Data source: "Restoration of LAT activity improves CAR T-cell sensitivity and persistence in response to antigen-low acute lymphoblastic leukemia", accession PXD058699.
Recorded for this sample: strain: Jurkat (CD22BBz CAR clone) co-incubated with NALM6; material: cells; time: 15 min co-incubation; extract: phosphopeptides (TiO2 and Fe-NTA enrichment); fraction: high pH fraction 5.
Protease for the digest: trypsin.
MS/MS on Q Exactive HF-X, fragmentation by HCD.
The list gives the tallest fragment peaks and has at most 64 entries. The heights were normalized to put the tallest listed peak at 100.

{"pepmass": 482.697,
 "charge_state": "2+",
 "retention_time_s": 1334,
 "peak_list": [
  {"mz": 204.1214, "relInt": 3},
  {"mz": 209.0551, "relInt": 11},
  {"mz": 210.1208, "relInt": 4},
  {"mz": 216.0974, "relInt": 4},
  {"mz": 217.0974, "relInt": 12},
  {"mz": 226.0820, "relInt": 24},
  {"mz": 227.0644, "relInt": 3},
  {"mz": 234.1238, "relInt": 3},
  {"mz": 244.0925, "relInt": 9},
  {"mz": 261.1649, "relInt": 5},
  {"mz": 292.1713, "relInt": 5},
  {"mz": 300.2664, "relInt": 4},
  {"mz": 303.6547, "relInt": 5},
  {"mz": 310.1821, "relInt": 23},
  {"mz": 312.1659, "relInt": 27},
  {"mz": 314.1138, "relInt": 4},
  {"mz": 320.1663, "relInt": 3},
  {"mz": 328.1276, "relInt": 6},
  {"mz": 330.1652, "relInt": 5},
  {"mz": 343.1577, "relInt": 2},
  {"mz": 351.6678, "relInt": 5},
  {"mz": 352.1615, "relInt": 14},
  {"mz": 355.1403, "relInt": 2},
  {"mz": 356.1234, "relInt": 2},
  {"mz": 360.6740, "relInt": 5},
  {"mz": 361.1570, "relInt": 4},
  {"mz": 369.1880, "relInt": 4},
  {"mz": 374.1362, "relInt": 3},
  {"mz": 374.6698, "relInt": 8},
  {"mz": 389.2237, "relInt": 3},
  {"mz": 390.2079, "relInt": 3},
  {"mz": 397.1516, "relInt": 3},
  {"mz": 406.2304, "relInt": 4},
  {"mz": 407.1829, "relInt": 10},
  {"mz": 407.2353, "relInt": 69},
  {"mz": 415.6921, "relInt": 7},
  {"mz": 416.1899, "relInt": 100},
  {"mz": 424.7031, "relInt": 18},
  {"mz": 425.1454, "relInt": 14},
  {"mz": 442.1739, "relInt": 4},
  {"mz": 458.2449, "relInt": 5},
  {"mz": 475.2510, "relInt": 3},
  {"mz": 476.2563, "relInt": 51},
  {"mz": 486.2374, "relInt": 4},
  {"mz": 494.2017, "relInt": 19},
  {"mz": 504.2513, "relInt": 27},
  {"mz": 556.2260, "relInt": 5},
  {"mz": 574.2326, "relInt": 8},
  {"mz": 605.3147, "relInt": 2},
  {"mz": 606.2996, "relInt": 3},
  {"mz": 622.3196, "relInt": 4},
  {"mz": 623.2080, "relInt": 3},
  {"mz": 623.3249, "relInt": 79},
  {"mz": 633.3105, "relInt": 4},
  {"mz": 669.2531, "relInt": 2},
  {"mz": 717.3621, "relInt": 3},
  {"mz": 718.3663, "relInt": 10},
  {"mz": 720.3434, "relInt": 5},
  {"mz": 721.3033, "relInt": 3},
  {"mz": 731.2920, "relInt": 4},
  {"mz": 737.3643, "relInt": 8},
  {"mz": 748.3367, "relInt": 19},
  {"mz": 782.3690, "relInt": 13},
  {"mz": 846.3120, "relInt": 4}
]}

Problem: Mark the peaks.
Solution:
| m/z | ion |
|---|---|
| 216.0974 | a2 |
| 226.0820 | b2-18 |
| 227.0644 | b2-17 |
| 244.0925 | b2 |
| 292.1713 | y2-18 |
| 310.1821 | y2 |
| 312.1659 | y5-98^2 |
| 361.1570 | y5^2 |
| 369.1880 | y6-98^2 |
| 374.1362 | b3-17 |
| 389.2237 | y3-18 |
| 390.2079 | y3-17 |
| 407.2353 | y3 |
| 476.2563 | y4-98 |
| 556.2260 | y4-18 |
| 574.2326 | y4 |
| 623.3249 | y5-98 |
| 721.3033 | y5 |
| 737.3643 | y6-98 |

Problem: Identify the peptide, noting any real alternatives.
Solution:
  ENFS[Phospho]PER[Label:13C(6)]	high, 99%

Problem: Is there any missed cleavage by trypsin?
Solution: Count: 0.

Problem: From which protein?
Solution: E3 ubiquitin-protein ligase RBBP6 (RBBP6, Q7Z6E9), residues 858 to 864.